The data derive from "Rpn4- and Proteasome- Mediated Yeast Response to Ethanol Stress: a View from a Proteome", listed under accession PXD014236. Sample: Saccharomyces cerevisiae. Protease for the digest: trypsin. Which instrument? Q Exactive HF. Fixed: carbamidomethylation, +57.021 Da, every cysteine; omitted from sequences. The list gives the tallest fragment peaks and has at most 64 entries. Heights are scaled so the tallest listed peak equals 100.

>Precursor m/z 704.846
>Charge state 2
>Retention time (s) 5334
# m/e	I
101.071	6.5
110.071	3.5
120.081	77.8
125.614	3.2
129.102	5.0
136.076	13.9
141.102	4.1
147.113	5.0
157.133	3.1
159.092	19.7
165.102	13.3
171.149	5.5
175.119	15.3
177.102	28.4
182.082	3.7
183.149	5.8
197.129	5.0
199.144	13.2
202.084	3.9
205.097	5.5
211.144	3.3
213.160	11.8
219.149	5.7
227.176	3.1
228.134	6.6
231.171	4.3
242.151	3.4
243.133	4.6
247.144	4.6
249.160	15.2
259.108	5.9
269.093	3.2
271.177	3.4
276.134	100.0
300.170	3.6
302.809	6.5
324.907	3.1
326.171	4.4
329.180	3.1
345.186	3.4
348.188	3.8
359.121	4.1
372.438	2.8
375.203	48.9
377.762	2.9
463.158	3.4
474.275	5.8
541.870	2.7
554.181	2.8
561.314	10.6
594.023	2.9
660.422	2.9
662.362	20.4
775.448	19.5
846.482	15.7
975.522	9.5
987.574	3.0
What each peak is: [(120.081, "immonium F"), (159.092, "immonium W"), (175.119, "y1"), (177.102, "a2"), (205.097, "b2"), (271.177, "y2-17"), (359.121, "NDE internal"), (561.314, "y4"), (662.362, "y5"), (775.448, "y6"), (846.482, "y7"), (975.522, "y8")]
Proposed peptide: GFNDEAITSWLR
P(correct): 0.99
Explained intensity: 38%; Protein: Eukaryotic translation initiation factor 3 subunit A (RPG1, P38249); Location: 145-156; Precursor neutral mass: 1407.677 Da; Specificity: one end was not made by the enzyme; Residues whose order the peaks leave open: G1-F2, N3-D4, S9-L11